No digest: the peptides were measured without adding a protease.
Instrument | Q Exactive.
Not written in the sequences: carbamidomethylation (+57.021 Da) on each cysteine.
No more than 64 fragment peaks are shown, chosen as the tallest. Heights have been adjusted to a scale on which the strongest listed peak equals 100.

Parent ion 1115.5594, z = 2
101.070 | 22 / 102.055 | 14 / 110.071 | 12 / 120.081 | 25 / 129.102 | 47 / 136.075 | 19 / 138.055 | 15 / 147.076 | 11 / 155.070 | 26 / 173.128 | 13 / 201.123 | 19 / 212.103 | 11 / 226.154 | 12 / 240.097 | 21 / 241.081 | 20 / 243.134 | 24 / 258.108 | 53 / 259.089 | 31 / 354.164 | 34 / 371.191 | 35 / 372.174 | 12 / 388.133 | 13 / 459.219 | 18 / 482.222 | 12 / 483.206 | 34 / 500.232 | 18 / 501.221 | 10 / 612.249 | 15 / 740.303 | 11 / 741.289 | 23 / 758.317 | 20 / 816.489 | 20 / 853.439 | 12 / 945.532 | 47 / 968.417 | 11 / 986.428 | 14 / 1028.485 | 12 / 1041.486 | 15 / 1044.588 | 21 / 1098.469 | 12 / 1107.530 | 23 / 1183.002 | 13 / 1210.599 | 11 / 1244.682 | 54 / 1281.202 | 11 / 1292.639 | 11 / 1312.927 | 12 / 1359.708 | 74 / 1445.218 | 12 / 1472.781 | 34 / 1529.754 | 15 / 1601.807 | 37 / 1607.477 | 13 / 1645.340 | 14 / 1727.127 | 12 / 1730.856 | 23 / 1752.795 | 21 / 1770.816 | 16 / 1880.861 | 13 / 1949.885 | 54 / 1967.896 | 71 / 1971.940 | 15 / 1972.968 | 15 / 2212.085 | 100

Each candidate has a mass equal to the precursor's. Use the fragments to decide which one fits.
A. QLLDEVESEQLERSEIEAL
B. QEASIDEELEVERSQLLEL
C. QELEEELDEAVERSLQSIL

C, i.e. QELEEELDEAVERSLQSIL. Matched b and y fragment ions: 0 for A, 2 for B and 15 for C.

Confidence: almost certain, 99%
Fragment ions:
* 1359.708 = y12
* 1967.896 = b17-H2O
* 1244.682 = y11
* 258.108 = b2
* 945.532 = y8
* 1601.807 = y14
* 371.191 = b3
* 1472.781 = y13
* 354.164 = b3-NH3
* 483.206 = b4-NH3
* 259.089 = int(EE)
* 243.134 = int(EL)
* 741.289 = b6-NH3
* 1730.856 = y15
* 101.070 = a1
* 1044.588 = y9
* 1752.795 = b15-H2O
* 240.097 = b2-H2O
* 816.489 = y7
* 241.081 = b2-NH3
* 758.317 = b6
* 201.123 = int(SL)
* 500.232 = b4
* 1770.816 = b15
* 1972.968 = y17
* 612.249 = b5-NH3
* 1041.486 = b18-NH3++
* 986.428 = b8
* 102.055 = immonium E
* 1880.861 = b16-H2O
* 173.128 = int(SL-CO)
* 388.133 = int(EEE)
* 372.174 = int(ELE)
* 482.222 = b4-H2O
* 740.303 = b6-H2O
* 968.417 = b8-H2O